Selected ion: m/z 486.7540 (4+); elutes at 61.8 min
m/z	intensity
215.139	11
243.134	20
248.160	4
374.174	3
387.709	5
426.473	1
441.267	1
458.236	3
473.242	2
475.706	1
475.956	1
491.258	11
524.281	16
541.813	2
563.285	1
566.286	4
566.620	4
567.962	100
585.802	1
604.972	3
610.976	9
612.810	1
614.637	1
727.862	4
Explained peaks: {"215.139": "a2+", "243.134": "b2+", "248.160": "y2+", "374.174": "b3+", "387.709": "y7++", "458.236": "y13+++", "473.242": "b4+", "491.258": "y14+++", "524.281": "y15+++", "566.286": "b16+++", "566.620": "b16+++ isotope", "567.962": "y16+++", "585.802": "b11++", "610.976": "y17+++"}
Sequence: LEMVVVNGRGDGPRSETK
Probability: 0.90
Could also be: none close
Molecular formula: C80H138N26O28S; Precursor error: -1.3 ppm; Matched intensity: 92%; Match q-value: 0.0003; Protein: Neurofascin (Nfasc, A0A087WPX3); Position in protein: 906-923; Species: Mus musculus

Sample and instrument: Organism(s): Mus musculus. The sample: run type: fraction series; strain: C57BL/6; material: hippocampus; extract: synaptosome fraction; treatment: DSSO cross-linking; fraction: SCX fraction 18. Digestion was done with trypsin. Instrument and fragmentation method: LTQ Orbitrap Elite, CID.